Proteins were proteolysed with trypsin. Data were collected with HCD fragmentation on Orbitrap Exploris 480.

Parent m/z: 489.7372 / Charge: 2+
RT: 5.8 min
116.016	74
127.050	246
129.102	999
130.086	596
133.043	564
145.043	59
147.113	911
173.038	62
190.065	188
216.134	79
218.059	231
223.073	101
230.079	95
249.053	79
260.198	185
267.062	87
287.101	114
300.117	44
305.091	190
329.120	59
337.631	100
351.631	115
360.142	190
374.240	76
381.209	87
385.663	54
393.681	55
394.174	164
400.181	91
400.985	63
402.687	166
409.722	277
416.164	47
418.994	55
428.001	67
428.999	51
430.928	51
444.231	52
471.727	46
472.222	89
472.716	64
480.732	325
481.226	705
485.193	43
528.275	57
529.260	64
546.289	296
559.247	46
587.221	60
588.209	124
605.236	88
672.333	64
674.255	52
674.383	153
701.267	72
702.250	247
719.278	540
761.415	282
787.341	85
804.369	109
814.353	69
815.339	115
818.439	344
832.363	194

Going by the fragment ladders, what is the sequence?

Taking the precursor at m/z 489.7372 with its charge of 2+, we get a neutral mass of 977.460 Da.

From the C-terminus, the y series, with water plus one proton (19.018) as its origin:
y1 147.113: +128.095 = K
y2 260.198: +113.085 = L/I
y3 374.240: +114.042 = N
y4 546.289: +172.049 = D(+57.02)
y5 674.383: +128.094 = K
y6 761.415: +87.032 = S
y7 818.439: +57.024 = G
Remaining mass between the last y ion and MH+: 160.03 = C(+57.02)

b series read N-terminus first; origin at a proton (1.007):
b2 218.059: +217.052 = a mass that would fit C(+57.02) + G
b3 305.091: +87.032 = S
b? 605.236: +300.145 = a stretch of undetermined residues
b? 719.278: +114.042 = N
b? 832.363: +113.085 = L/I
Step from the final b ion to the whole peptide (MH+ - H2O): 128.09 = K

Answer: the peptide is C[Carbamidomethyl]GSKD[Carbamidomethyl]NIK, with calculated mass 977.460 Da. Caveat: nothing in these steps tells L from I.

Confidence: fairly confident
Fragment ions: 129.102 (y1-H2O); 130.086 (y1-NH3); 133.043 (a1); 147.113 (y1); 190.065 (a2); 216.134 (SK internal); 218.059 (b2); 260.198 (y2); 287.101 (D[Carbamidomethyl]N internal); 305.091 (b3); 351.631 (b6-NH3^2); 360.142 (b6^2); 374.240 (y3); 381.209 (y6^2); 400.181 (D[Carbamidomethyl]NI internal); 409.722 (y7^2); 416.164 (b4-NH3); 480.732 (parent-H2O^2); 481.226 (parent-NH3^2); 528.275 (y4-H2O); 529.260 (y4-NH3); 546.289 (y4); 587.221 (b5-H2O); 588.209 (b5-NH3); 605.236 (b5); 674.383 (y5); 701.267 (b6-H2O); 702.250 (b6-NH3); 719.278 (b6); 761.415 (y6); 804.369 (a7); 814.353 (b7-H2O); 815.339 (b7-NH3); 818.439 (y7); 832.363 (b7)